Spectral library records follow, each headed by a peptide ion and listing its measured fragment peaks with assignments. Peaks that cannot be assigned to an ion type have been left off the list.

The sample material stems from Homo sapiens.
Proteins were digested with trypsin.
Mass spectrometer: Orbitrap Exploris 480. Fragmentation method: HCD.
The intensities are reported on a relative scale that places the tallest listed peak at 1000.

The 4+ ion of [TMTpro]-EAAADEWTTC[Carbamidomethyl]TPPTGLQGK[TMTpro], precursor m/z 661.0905
143.12/76 [int. GL-28]
159.09/1000 [W immonium]
171.11/107 [int. GL]
187.07/64 [int. AD]
199.11/60 [int. TP]
226.16/72 [y1^2]
245.08/83 [int. DE]
254.67/61 [y2^2]
262.09/50 [int. TC[Carbamidomethyl]]
278.15/64 [int. TPP-18]
296.16/86 [int. TPP]
305.21/103 [cleaved tag]
310.19/46 [y3-17^2]
353.18/121 [int. PPTG]
434.26/165 [b1]
451.32/346 [y1]
466.27/78 [int. PPTGL]
502.81/80 [y7^2]
505.29/224 [b2]
508.34/801 [y2]
542.33/41 [y8-18^2]
551.33/545 [y8^2]
576.33/363 [b3]
594.32/71 [int. PPTGLQ]
619.38/179 [y3-17]
636.40/251 [y3]
647.37/253 [b4]
749.48/48 [y4]
762.39/536 [b5]
806.51/87 [y5]
863.44/98 [a6]
891.44/789 [b6]
907.55/46 [y6]
1004.61/97 [y7]
1049.52/71 [a7]
1077.52/101 [b7]
1101.66/82 [y8]
How sure: confident

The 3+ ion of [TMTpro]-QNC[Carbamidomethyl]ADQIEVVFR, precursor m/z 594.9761
120.08/261 [F immonium]
158.09/128 [y1-17]
175.12/528 [y1]
201.12/115 [int. EV-28]
229.12/162 [int. EV]
243.13/142 [int. IE]
244.09/233 [int. DQ]
305.16/265 [y2-17]
305.21/395 [cleaved tag]
322.19/194 [y2]
342.20/80 [int. IEV]
404.23/97 [y3-17]
405.28/114 [a1]
421.26/238 [y3]
433.27/1000 [b1]
519.32/99 [a2]
520.32/472 [y4]
547.32/607 [b2]
631.36/155 [y5-18]
649.37/947 [y5]
679.35/135 [a3]
707.35/242 [b3]
762.45/455 [y6]
778.38/119 [b4]
873.48/258 [y7-17]
890.51/238 [y7]
893.41/260 [b5]
1005.54/324 [y8]
1021.47/129 [b6]
1076.57/99 [y9]
How sure: confident

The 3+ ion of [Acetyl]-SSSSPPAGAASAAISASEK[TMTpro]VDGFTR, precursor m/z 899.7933
141.10/143 [int. PA-28]
157.10/131 [int. SP-28]
167.12/77 [int. PP-28]
169.10/133 [int. PA]
175.12/224 [y1]
185.09/86 [int. SP]
195.11/99 [int. PP]
199.07/365 [b2-18]
226.12/221 [int. PAG]
266.15/215 [int. PPA]
286.10/377 [b3-18]
297.16/227 [int. PAGA]
323.17/130 [int. PPAG]
368.19/132 [int. PAGAA]
373.14/272 [b4-18]
394.21/173 [int. PPAGA]
465.25/141 [int. PPAGAA]
480.26/1000 [y4]
595.28/86 [y5]
694.35/189 [y6]
750.90/198 [y11^2]
807.44/244 [y12^2]
842.96/198 [y13^2]
878.48/157 [y14^2]
922.00/289 [y15^2]
957.52/258 [y16^2]
993.04/104 [y17^2]
1021.55/324 [y18^2]
1057.06/201 [y19^2]
1105.59/357 [y20^2]
1126.66/74 [y7]
1154.12/432 [y21^2]
1342.73/130 [y9]
1413.77/113 [y10]
1500.80/359 [y11]
1613.88/156 [y12]
1684.92/146 [y13]
1755.95/86 [y14]
1842.99/104 [y15]
How sure: confident